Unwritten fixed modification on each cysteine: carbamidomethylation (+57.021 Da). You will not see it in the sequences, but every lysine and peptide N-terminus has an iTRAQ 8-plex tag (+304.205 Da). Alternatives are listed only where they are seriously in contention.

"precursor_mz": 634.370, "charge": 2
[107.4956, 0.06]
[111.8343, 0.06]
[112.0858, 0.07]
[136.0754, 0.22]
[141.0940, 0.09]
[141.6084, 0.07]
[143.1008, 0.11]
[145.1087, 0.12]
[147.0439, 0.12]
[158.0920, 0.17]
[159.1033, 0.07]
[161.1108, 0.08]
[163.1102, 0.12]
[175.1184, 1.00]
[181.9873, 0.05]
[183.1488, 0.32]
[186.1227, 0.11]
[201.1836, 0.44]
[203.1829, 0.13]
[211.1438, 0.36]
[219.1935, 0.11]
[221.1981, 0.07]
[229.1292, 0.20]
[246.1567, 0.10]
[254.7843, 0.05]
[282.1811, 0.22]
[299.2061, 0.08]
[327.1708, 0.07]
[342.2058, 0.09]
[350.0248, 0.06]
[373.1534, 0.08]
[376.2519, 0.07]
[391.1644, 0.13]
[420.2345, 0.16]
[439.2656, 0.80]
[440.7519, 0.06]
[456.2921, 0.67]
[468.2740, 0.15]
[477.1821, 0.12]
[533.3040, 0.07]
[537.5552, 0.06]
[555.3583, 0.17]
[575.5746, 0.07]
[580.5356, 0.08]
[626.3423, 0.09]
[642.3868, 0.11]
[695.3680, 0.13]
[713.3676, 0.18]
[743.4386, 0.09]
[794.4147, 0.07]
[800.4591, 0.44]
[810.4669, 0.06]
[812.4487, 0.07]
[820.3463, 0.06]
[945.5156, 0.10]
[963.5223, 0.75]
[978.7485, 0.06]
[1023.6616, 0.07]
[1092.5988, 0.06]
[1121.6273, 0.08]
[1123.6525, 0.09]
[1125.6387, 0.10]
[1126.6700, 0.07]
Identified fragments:
112.0858  Imm-R-NH3
136.0754  Imm-Y
158.0920  y1-NH3
175.1184  y1
183.1488  internal PL-CO
211.1438  internal PL
229.1292  y2-NH3
246.1567  y2
282.1811  internal PLA
439.2656  y4-NH3
456.2921  y4
468.2740  b1
555.3583  y5
626.3423  b3
642.3868  y6
695.3680  b4-H2O
713.3676  b4
743.4386  y7
800.4591  y8
812.4487  b5
Sequence: YGTSVPLAR - 99%
Modifications: only the fixed ones | Molecular formula: C50[13C]7H94N15[15N]O16 | Calculated mass: 1266.7239 Da | Intensity explained: 54% | Cleavages seen: 7 of 8

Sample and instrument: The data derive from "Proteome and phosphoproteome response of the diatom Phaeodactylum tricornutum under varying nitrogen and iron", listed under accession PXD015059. Material from Phaeodactylum tricornutum was analysed. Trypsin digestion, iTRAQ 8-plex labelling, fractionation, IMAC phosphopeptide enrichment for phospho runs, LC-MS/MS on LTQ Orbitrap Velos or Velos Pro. Sample conditions: material: cells; fraction: fraction 2. Mass spectrometer: LTQ Orbitrap Velos.